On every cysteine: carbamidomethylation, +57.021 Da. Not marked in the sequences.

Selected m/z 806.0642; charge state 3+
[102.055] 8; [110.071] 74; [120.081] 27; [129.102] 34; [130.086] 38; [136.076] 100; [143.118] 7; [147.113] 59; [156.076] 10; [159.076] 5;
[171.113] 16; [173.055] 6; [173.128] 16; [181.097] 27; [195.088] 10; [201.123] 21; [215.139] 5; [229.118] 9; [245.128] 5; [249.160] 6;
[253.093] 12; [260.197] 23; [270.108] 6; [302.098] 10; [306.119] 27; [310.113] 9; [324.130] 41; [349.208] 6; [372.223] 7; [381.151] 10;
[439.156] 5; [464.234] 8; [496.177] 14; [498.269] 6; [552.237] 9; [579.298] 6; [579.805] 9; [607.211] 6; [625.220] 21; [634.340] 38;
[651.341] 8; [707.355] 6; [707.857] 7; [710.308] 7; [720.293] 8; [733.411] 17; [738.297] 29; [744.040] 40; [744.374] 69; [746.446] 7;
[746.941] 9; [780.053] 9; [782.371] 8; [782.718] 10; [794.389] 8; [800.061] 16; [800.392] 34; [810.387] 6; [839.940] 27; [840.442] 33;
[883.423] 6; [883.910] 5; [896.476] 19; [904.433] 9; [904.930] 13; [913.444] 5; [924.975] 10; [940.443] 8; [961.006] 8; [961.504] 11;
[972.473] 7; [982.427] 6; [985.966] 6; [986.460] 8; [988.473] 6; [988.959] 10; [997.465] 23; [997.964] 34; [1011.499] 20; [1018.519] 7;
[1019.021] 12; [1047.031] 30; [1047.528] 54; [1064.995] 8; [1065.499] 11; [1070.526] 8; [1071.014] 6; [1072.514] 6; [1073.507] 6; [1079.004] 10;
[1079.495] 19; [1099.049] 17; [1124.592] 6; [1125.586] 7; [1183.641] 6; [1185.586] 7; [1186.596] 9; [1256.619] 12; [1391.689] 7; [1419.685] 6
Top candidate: ADHGDELPFVFRSFFGGNYIK
Confidence: 99%
Chemical formula: C114H158N28O31 | Monoisotopic mass: 2415.1648 Da | Precursor mass error: +2.5 ppm | Explained intensity: 67% | Protein: Cocaine esterase (CES2, O00748) | Position in protein: 455-475 | Protein's organism: Homo sapiens | Measured neutral mass: 2415.171 Da
What each peak is: 136.076 [imm. Y]; 110.071 [imm. H]; 744.374 [y19 3+ 13C]; 147.113 [y1]; 1047.528 [y18 2+ 13C]; 324.130 [b3]; 744.040 [y19 3+]; 130.086 [y1-NH3]; 800.392 [p-NH3 3+]; 129.102 [y1-H2O]; 997.964 [b18 2+ 13C]; 840.442 [y14 2+ 13C]; 1047.031 [y18 2+]; 738.297 [b7]; 306.119 [b3-H2O]; 839.940 [y14 2+]; 120.081 [imm. F]; 260.197 [y2]; 997.465 [b18 2+]; 625.220 [b6]; 896.476 [y15 2+]; 800.061 [p-H2O 3+]; 496.177 [b5]; 1019.021 [y17 2+ 13C]; 253.093 [int. DH]; 961.504 [y16 2+ 13C]; 195.088 [int. HG]; 381.151 [b4]; 1079.004 [b19 2+]; 302.098 [int. GDE]; 988.959 [b18-NH3 2+]; 310.113 [int. DHG]; 102.055 [imm. E]; 720.293 [b7-H2O]; 940.443 [b17 2+]; 651.341 [y6]; 961.006 [y16 2+]; 1018.519 [y17 2+]; 710.308 [a7]; 982.427 [b9]; 883.423 [b15 2+]; 607.211 [b6-H2O]; 173.055 [int. GD]; 245.128 [int. PF]; 159.076 [a2]; 439.156 [int. HGDE]

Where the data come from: Organism(s): Homo sapiens. Digestion enzyme: trypsin. These are HCD spectra.